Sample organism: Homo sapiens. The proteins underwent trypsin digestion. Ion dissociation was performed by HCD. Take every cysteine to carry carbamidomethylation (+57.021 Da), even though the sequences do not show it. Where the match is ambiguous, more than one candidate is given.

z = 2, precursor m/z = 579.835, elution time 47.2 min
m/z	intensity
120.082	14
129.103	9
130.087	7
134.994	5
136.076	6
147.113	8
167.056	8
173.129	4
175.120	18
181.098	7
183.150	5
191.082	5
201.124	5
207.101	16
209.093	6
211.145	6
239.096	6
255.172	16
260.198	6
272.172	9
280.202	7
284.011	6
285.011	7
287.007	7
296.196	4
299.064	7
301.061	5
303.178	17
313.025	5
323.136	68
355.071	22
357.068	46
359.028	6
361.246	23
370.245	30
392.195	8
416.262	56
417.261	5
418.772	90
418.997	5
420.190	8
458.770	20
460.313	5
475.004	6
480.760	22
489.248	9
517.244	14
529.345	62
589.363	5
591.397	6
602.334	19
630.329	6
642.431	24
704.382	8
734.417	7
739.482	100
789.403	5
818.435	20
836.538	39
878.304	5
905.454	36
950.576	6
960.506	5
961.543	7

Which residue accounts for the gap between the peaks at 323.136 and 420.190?
Gap: 97.054 | Match: proline (P) | Residue mass: 97.053

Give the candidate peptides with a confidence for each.
[Gln->pyro-Glu]-QPNPPLILQR
Assignment confidence: 0.99
Alternative assignments: none in contention

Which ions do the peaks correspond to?
y6 at 739.48; y7^2 at 418.77; b3 at 323.14; y4 at 529.35; y3 at 416.26; y7 at 836.54; y6^2 at 370.25; y5 at 642.43; a6 at 602.33; y1 at 175.12; y2 at 303.18; b5 at 517.24; a5 at 489.25; a4 at 392.20; b4 at 420.19; a2 at 181.10; y8 at 950.58; internal PL at 211.15; b6 at 630.33; b2 at 209.09; b2-H2O at 191.08; internal PL-CO at 183.15

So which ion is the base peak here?
The signal at m/z 739.482 corresponds to y6, namely the last 6 residues (PLILQR), charge 1+.

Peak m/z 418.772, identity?
That's y7^2 at m/z 418.772, in other words the last 7 residues (PPLILQR), charge 2+.